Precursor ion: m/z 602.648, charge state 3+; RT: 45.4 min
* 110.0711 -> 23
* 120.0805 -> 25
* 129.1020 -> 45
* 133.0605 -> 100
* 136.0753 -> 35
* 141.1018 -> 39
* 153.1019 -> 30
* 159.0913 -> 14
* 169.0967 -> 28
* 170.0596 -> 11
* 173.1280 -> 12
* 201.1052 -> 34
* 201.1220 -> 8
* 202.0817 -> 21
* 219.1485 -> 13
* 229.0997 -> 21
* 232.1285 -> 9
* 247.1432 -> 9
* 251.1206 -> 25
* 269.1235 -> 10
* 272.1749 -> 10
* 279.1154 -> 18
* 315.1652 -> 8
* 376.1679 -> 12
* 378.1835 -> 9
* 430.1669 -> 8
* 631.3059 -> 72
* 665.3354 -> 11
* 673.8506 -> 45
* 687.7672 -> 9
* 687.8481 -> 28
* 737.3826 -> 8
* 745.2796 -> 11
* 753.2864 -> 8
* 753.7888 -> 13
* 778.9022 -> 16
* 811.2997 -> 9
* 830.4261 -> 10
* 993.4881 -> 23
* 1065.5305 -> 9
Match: SNIQIHHYPNGIVTVN
Posterior probability: 99%
Lower-ranked matches: none in contention
Molecular formula: C80H124N24O24; Explained intensity: 50%; Bonds covered: 9 of 15; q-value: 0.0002; Protein match: Transforming growth factor-beta-induced protein ig-h3 (TGFBI, Q15582); Protein positions: 198-213; Neutral mass: 1804.922 Da; Order not shown by the fragments: S1-N2, Q4-H7, P9-G11
Peaks accounted for: 110.07: imm H | 133.06: y(1)+ | 136.08: imm Y | 173.13: int VT-CO | 201.12: int VT | 202.08: b(2)+ | 232.13: y(2)+ | 269.12: int PNG | 315.17: b(3)+ | 631.31: b(11)++ | 673.85: y(12)-NH3++ | 687.85: b(12)++ | 737.38: b(13)++ | 778.90: b(14)-H2O++ | 830.43: b(7)+ | 993.49: b(8)+

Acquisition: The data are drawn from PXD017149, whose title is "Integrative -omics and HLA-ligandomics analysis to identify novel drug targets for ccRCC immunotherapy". Sample species: Homo sapiens. Sample details: material: tumor tissue; clinical group: clear cell renal cell carcinoma; extract: HLA class II peptides (Tü39 and L243 immunoprecipitation). Proteolytic digestion was not part of the sample preparation. Instrument: LTQ Orbitrap; fragmentation: HCD.